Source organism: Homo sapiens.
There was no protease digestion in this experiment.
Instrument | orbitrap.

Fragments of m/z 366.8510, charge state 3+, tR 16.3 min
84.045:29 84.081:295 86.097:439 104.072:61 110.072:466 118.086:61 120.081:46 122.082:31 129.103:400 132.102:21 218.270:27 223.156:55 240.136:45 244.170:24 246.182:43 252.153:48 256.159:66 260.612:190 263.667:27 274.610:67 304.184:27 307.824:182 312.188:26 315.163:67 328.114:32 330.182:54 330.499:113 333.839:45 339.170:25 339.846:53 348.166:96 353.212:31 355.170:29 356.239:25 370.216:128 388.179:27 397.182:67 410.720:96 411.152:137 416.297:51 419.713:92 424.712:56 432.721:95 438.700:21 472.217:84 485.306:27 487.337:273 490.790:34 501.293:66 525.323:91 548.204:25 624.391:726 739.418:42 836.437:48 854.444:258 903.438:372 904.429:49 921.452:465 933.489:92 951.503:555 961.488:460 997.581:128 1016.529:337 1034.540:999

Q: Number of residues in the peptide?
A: It has 9 residues.

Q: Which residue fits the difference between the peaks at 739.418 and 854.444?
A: That is a gap of 115.026, so it matches aspartate (D) (residue mass 115.027).

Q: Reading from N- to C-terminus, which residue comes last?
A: Leucine or isoleucine [L/I].

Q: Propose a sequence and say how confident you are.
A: M[Oxidation]PDDHARKI
Estimated confidence: 0.99

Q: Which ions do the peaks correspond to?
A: 624.391 y(5)+, 951.503 y(8)+, 110.072 H immonium, 86.097 L/I immonium, 903.438 b(8)-CH4SO+, 84.081 K-NH3 immonium, 487.337 y(4)+, 854.444 y(7)+, 411.152 b(4)-CH4SO+, 370.216 y(6)++, 933.489 y(8)-H2O+, 416.297 y(3)+, 836.437 y(7)-H2O+, 739.418 y(6)+, 328.114 int PDD, 304.184 y(5)-NH3++, 356.239 int ARK, 244.170 y(4)++, 132.102 y(1)+

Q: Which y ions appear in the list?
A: y1, y3, y4, y5, y6, y7 and y8.

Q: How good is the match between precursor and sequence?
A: The error is +2.2 ppm, given a calculated m/z of 366.8502.

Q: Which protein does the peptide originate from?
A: Tetratricopeptide repeat protein 17 (TTC17, Q96AE7), residues 580 to 588.

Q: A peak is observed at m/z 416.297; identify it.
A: mz=416.297; ion=y(3)+; description=the last 3 residues (RKI), charge 1+